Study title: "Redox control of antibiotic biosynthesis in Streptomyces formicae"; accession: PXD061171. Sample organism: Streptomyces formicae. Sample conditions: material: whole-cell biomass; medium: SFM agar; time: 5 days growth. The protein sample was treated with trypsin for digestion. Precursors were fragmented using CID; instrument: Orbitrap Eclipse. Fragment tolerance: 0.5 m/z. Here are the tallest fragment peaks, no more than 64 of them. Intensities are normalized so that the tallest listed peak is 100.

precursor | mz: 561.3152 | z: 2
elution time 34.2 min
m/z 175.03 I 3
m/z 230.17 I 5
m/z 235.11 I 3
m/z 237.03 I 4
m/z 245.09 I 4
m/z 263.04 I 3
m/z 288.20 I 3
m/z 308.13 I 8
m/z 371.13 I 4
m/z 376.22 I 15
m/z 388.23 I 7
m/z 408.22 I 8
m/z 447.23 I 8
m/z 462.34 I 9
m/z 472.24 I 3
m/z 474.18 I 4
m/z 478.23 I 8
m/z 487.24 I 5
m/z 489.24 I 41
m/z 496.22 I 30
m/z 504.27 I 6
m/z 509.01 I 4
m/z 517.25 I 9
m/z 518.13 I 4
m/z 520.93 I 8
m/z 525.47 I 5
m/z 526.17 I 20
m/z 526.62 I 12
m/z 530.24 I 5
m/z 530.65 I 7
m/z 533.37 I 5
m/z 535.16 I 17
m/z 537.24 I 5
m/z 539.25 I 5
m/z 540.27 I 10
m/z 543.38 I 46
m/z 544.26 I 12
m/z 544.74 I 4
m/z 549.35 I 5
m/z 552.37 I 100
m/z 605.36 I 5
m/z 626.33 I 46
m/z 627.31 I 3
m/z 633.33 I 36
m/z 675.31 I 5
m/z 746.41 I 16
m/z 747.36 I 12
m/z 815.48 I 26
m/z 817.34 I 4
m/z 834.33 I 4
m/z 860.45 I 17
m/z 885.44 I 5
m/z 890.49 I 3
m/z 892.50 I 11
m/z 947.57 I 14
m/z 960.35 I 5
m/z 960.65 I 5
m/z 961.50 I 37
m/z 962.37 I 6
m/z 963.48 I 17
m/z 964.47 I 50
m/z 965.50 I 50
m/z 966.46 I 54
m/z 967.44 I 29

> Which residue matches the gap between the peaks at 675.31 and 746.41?
They sit 71.10 apart, and that matches alanine (A) (residue mass 71.04).

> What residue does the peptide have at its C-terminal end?
The residue is arginine (R).

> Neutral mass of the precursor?
From (m/z − 1.00728) × 2 we get 1120.616 Da.

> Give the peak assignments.
175.03 y1
489.24 y5
675.31 y7
746.41 y8
376.22 b1
447.23 b2
504.27 b3
633.33 b4
860.45 b7
947.57 b8
472.24 y5-NH3
605.36 a4
552.37 precursor-H2O++

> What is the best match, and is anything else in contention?
  [+304.2071]-AAGEGGISR (high, 99%)

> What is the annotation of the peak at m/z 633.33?
m/z: 633.33 | Ion: b4 | Description: the first 4 residues (AAGE), charge 1+

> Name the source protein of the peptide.
N-acetylglucosamine-6P-responsive transcriptional repressor NagC, ROK family (KY5_3004c, A0A291Q8R6), residues 31 to 39.

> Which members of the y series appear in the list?
y1, y5, y7 and y8.

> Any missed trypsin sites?
None were missed.